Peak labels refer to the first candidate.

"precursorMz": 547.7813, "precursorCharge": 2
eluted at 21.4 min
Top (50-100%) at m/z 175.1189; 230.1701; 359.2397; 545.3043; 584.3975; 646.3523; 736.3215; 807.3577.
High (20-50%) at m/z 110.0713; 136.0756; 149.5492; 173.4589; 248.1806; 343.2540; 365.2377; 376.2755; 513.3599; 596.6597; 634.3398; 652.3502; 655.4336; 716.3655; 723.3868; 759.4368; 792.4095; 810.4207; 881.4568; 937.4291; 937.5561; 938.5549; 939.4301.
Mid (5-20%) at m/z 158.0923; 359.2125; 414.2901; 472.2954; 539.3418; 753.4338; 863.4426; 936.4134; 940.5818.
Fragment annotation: y1-NH3+ = 158.0923, y1+ = 175.1189, cleaved tag = 230.1701, y3+ = 359.2397, b4+ = 736.3215, b5+ = 807.3577
Top candidate: (+229.16)-MMEDALR [highly likely]
PTMs: a TMT 6/10/11-plex tag on the N-terminus
Explained intensity: 28%
Taxon: Homo sapiens
Measured neutral mass: 1093.548 Da
Order not fixed by the main ion series: M1-D4

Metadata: Organism of origin: Homo sapiens. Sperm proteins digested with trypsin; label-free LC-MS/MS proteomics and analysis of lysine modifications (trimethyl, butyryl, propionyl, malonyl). Experimental condition: material: sperm from semen; clinical group: normal. Protease used: trypsin. Recorded with HCD fragmentation (instrument: Orbitrap Fusion).